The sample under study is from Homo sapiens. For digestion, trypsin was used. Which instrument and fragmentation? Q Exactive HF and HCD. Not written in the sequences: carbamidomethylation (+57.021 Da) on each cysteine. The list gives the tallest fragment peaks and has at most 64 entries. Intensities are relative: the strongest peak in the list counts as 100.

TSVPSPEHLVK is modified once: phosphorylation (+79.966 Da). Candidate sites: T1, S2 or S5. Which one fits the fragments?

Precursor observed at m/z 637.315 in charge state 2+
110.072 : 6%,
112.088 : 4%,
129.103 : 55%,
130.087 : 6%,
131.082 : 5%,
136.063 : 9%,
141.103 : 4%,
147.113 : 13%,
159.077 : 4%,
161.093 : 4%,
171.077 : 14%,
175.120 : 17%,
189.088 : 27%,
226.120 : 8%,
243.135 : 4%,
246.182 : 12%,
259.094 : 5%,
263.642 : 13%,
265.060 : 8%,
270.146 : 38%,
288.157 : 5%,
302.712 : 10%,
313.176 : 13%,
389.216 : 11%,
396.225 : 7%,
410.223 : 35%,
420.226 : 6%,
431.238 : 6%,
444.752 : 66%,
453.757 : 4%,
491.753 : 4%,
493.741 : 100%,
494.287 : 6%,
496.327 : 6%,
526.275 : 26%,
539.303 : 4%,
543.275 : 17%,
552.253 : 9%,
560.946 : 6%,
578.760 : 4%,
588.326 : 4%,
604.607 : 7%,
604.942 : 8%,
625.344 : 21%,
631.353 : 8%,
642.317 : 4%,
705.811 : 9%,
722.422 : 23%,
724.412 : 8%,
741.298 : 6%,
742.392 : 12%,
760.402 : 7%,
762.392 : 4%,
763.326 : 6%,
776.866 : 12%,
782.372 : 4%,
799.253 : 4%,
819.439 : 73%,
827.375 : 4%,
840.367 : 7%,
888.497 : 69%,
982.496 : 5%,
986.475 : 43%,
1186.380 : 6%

What is seen for b2 at 189.088, y8^2 at 493.741 and y8 at 986.475 fits S5 and does not fit S2. Localization to S5 is in line with b2 at 189.088, y8^2 at 493.741 and y8 at 986.475; localization to T1 is not. The modification is placed on S5, which gives TSVPS(ph)PEHLVK.

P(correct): 99%
Ions assigned: y1 = 147.113 | y2 = 246.182 | y4 = 496.327 | y6 = 722.422 | y8 = 986.475 | y8^2 = 493.741 | y9^2 = 543.275 | b2 = 189.088 | b3 = 288.157 | y1-H2O = 129.103 | y1-NH3 = 130.087 | y7-H3PO4^2 = 396.225 | y8-H3PO4 = 888.497 | y8-H3PO4^2 = 444.752 | y9-H3PO4^2 = 494.287 | b2-H2O = 171.077 | b3-H2O = 270.146 | a2 = 161.093 | precursor-H3PO4^2 = 588.326 | internal PS(ph) = 265.060 | internal PS(ph)PEHL = 741.298 | Imm-H = 110.072